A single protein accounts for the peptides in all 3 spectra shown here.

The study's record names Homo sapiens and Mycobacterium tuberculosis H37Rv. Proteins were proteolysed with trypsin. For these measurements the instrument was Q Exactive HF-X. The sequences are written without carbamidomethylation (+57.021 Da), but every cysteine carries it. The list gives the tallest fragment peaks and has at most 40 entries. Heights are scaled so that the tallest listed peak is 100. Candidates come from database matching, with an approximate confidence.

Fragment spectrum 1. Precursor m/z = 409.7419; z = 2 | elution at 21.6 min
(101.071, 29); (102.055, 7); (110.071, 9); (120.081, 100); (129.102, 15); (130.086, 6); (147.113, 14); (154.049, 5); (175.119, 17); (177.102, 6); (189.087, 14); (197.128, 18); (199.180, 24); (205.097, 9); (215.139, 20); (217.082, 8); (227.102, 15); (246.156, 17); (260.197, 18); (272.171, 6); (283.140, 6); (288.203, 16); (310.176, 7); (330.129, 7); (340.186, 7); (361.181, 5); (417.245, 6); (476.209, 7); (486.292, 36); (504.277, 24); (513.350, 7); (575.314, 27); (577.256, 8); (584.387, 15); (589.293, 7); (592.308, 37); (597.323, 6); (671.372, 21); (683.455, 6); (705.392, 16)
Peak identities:
147.11: y1
310.18: y2
592.31: y5
705.39: y6
129.10: y1-18
130.09: y1-17
199.18: a2
101.07: immonium Q
Candidate sequences:
- ILGPQYK - 98%

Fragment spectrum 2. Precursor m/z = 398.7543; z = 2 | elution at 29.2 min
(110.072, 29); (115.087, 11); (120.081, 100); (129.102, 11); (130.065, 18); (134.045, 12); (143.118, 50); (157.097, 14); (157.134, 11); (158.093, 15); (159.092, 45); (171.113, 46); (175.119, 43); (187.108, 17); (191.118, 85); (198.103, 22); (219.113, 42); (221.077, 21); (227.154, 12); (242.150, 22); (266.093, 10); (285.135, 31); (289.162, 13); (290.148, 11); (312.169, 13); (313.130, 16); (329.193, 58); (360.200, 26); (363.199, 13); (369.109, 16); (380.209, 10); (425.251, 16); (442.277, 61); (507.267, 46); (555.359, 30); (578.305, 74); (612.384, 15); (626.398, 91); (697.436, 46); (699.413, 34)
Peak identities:
175.12: y1
329.19: y3
442.28: y4
555.36: y5
626.40: y6
697.44: y7
171.11: b2
242.15: b3
158.09: y1-17
312.17: y3-17
425.25: y4-17
143.12: a2
Candidate sequences:
- VAALLPGR - 99%

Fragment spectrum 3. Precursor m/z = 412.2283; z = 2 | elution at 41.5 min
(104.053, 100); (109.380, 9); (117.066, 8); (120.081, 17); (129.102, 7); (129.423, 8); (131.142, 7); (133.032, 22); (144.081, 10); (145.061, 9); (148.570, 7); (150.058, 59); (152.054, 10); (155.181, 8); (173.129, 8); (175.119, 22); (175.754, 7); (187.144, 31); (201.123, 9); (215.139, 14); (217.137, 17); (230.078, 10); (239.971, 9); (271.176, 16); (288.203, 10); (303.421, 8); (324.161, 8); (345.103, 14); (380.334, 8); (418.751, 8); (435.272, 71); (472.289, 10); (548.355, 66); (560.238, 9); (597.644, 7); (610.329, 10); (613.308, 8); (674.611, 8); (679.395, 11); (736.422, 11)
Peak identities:
175.12: y1
288.20: y2
435.27: y3
548.36: y4
679.40: y5
736.42: y6
145.06: b2
271.18: y2-17
117.07: a2
104.05: immonium M
120.08: immonium F
Candidate sequences:
- SGMIFIR - 99%

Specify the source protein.
Glycerol-3-phosphate acyltransferase (plsB, P9WI61, Mycobacterium tuberculosis).

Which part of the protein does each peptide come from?
VAALLPGR (105-112), ILGPQYK (181-187), SGMIFIR (317-323).

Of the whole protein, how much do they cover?
22 out of 789 residues (3%).